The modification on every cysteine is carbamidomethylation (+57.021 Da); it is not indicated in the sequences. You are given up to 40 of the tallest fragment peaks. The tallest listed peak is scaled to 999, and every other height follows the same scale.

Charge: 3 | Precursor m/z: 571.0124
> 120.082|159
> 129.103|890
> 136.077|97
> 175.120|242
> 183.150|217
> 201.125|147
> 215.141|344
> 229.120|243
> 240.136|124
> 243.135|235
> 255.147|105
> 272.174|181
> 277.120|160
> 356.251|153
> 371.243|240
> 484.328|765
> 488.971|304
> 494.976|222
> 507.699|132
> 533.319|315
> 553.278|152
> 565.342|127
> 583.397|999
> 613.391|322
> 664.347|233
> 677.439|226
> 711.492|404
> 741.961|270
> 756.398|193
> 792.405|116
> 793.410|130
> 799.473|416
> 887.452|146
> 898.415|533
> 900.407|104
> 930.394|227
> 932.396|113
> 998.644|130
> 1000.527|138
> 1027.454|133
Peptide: IDEKNLSSIKVIVPR - 0.99
Modifications: none; Mass error: +6.7 ppm; Matched intensity: 54%; Species: Homo sapiens
Annotated peaks: {"y1 +R": 175.120, "y2 +P": 272.174, "y3 +V": 371.243, "y4 +I": 484.328, "y5 +V": 583.397, "y6 +K": 711.492, "y6^2": 356.251, "y9 +SSI": 998.644, "y11^2 +NL": 613.391, "y12^2 +K": 677.439, "y13^2 +E": 741.961, "y13^3": 494.976, "y14^2 +D": 799.473, "y14^3": 533.319, "b2 +ID": 229.120, "b8": 887.452, "y2-NH3": 255.147, "a2": 201.125, "parent-NH3^3": 565.342}

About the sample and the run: The sample was obtained from Homo sapiens. Digestion of the proteins employed trypsin. MS2 fragmentation method: HCD.